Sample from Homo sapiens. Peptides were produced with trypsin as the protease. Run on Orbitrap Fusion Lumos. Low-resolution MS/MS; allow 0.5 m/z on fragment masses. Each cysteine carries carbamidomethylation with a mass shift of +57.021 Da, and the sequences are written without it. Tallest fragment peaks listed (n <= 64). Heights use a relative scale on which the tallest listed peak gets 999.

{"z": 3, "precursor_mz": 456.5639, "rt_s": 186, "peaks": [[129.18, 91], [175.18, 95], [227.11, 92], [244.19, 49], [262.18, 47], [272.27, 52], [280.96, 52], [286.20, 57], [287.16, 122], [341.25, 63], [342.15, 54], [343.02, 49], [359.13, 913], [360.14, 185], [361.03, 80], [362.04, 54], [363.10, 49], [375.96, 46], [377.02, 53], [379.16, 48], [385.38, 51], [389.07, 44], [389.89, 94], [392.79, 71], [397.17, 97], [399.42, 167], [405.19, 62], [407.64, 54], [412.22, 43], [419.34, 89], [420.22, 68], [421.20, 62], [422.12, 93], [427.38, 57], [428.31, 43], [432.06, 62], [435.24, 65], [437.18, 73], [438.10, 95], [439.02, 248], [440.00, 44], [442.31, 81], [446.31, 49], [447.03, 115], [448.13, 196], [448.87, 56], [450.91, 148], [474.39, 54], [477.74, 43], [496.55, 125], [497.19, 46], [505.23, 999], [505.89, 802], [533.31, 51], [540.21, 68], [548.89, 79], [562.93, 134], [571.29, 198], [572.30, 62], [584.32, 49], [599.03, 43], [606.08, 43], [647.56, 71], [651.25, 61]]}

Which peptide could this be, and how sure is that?
SRDPQGRPDSPR
Assignment confidence: 99%

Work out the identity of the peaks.
175.18 y1
227.11 b2-NH3
244.19 b2
272.27 y2
359.13 y3 or b3
399.42 b7^2+
450.91 p-H2O^3+
505.23 y9^2+ or b9^2+
562.93 y10^2+
571.29 y5
572.30 y5 13C
584.32 b5

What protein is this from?
Metabotropic glycine receptor (GPR158, Q5T848), residues 25 to 36.

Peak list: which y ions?
y1, y2, y5 and y10.

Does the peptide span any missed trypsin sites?
1 in total, after R2.

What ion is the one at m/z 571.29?
The signal at m/z 571.29 corresponds to y5, namely the last 5 residues (PDSPR), charge 1+.